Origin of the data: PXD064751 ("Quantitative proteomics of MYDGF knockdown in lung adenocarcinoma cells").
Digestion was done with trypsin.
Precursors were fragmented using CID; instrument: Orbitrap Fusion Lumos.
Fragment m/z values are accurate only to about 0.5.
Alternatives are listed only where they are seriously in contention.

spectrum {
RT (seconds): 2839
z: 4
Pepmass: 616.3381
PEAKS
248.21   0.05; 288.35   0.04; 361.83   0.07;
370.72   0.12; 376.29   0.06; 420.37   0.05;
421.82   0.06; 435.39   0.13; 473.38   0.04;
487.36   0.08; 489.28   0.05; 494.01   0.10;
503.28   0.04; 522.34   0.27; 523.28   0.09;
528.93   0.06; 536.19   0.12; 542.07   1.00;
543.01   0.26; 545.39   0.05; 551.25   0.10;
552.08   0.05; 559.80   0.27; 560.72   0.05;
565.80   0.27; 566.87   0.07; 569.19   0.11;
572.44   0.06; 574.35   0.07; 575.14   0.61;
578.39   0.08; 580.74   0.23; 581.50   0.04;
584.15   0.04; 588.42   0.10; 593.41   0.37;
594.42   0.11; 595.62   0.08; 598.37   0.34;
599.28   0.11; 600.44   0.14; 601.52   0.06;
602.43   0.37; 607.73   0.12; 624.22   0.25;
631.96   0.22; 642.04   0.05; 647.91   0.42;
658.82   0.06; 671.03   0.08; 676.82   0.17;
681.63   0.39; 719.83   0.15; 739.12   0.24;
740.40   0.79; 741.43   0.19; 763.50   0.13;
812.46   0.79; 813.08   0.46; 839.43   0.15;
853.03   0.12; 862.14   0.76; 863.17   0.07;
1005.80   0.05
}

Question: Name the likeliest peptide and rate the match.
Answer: [+229.1629]-K[+229.1629]FGVEQDVDM[+15.9949]VFASFIR - 99%

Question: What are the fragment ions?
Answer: y2 = 288.35 | y6^2+ = 370.72 | y7^2+ = 420.37 | y3 = 435.39 | y8^2+ = 494.01 | y4 = 522.34 | y4 M+1 = 523.28 | y9^2+ = 551.25 | b6^2+ = 574.35 | y5 = 593.41 | y5 M+1 = 594.42 | b7^2+ = 631.96 | b8^2+ = 681.63 | b9^2+ = 739.12 | y6 = 740.40 | y6 M+1 = 741.43 | a3 = 763.50 | b10^2+ = 812.46 | y7 = 839.43 | b11-H2O^2+ = 853.03 | b11^2+ = 862.14

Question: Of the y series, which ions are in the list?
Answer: y2, y3, y4, y5, y6, y7, y8 and y9.